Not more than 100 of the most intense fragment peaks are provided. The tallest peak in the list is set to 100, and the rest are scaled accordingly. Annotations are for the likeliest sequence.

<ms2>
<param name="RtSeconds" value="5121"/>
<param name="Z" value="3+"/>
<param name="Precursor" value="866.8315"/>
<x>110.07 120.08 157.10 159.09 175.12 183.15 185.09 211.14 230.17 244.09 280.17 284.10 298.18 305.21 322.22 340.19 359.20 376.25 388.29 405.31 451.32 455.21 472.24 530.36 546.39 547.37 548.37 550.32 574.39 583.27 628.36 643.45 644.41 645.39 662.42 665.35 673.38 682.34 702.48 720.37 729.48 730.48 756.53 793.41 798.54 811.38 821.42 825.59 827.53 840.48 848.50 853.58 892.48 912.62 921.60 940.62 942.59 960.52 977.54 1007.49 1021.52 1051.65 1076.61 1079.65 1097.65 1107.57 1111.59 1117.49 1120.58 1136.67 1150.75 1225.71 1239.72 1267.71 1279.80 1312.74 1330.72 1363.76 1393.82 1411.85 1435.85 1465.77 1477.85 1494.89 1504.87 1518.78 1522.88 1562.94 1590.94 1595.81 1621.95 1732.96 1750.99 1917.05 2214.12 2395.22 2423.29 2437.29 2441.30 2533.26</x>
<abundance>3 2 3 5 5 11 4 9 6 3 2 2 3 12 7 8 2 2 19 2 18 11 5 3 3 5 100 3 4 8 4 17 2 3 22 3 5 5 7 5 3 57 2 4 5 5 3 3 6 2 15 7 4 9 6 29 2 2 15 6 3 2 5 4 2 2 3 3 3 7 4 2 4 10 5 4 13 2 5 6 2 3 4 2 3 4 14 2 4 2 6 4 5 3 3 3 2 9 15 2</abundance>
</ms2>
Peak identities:
451.32: y(1)
548.37: y(2)
662.42: y(3)
848.50: y(4)
977.54: y(5)
1076.61: y(6)
185.09: b(2)
298.18: b(3)
730.48: b(4)
827.53: b(5)
940.62: b(6)
1150.75: b(8)
1279.80: b(9)
1522.88: b(11)
1621.95: b(12)
1750.99: b(13)
530.36: y(2)-H2O
644.41: y(3)-H2O
645.39: y(3)-NH3
960.52: y(5)-NH3
280.17: b(3)-H2O
1504.87: b(11)-H2O
157.10: a(2)
702.48: a(4)
912.62: a(6)
1494.89: a(11)
183.15: internal PL-CO
211.14: internal PL
244.09: internal DQ
340.19: internal PLE
455.21: internal PLED
546.39: internal LK(tmtpro)
550.32: internal PLPLE
583.27: internal PLEDQ
643.45: internal PLK(tmtpro)
665.35: internal PLPLED
682.34: internal PLEDQV
756.53: internal LK(tmtpro)PL
853.58: internal PLK(tmtpro)PL
159.09: immonium W
305.21: tag ion
Call: SPLK(tmtpro)PLPLEDQVEWNPK(tmtpro)
Probability: 0.99
Modified residues: a TMTpro tag on K4 and a TMTpro tag on K17; Molecular formula: C108[13C]14H194N24[15N]4O33; Precursor error: +0.5 ppm; Matched intensity: 64%; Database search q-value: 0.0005; Organism: Rattus norvegicus; Measured neutral mass: 2597.473 Da

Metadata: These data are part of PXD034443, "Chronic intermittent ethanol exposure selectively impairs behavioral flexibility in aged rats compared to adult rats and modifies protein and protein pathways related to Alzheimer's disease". The sample is from Rattus norvegicus. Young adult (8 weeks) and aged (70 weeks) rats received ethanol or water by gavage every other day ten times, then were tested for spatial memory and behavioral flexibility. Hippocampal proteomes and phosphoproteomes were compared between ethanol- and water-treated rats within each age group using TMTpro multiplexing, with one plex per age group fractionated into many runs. Recorded for this sample: material: hippocampus; time: young adult (8 weeks old at start); tmt mix: ethanol gavage and water gavage rats; fraction: 2. enzyme=trypsin. The spectra were recorded on Q Exactive HF.